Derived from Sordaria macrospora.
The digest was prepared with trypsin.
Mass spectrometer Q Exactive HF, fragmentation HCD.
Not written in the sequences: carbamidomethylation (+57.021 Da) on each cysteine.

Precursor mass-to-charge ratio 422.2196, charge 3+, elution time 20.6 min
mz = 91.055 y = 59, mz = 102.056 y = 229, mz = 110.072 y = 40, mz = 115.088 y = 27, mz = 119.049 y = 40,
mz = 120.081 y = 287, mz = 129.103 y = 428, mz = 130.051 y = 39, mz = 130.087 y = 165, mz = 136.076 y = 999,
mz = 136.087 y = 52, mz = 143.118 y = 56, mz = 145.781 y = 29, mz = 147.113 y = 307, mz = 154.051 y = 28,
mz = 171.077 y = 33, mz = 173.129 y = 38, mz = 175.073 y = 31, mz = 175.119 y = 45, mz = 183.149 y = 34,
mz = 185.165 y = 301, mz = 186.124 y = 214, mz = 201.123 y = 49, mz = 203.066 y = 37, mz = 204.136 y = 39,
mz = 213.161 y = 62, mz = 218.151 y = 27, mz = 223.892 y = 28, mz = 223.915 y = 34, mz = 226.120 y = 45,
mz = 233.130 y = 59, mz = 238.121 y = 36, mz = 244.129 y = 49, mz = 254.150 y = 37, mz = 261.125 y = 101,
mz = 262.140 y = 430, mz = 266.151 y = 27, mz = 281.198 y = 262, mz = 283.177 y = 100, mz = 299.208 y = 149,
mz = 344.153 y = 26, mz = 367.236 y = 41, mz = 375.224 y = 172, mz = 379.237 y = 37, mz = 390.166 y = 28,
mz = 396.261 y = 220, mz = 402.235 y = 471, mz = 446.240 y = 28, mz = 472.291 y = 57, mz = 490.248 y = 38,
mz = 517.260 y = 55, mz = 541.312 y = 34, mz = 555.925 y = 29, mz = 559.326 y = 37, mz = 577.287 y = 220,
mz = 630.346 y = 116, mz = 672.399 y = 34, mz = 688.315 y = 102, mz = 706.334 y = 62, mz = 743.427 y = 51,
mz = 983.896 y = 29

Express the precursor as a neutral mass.
1263.637 Da, obtained as 3 × (m/z − 1.00728).

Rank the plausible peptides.
1) GKLPYESDIDK (very high)

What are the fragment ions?
102.06  immonium E
129.10  y1-18
130.09  y1-17
136.08  immonium Y
147.11  y1
175.07  internal SD-28
186.12  b2
203.07  internal SD
233.13  internal PY-28
244.13  y2-18
261.13  internal PY
262.14  y2
281.20  b3-18
299.21  b3
375.22  y3
379.24  b4-17
390.17  internal PYE
396.26  b4
490.25  y4
541.31  b5-18
559.33  b5
577.29  y5
688.32  y6-18
706.33  y6

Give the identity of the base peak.
m/z 136.076: immonium Y, the immonium ion of tyrosine.

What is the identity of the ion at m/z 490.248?
You are looking at y4 at m/z 490.248, which corresponds to the last 4 residues (DIDK), charge 1+.

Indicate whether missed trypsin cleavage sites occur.
1, C-terminal to K2.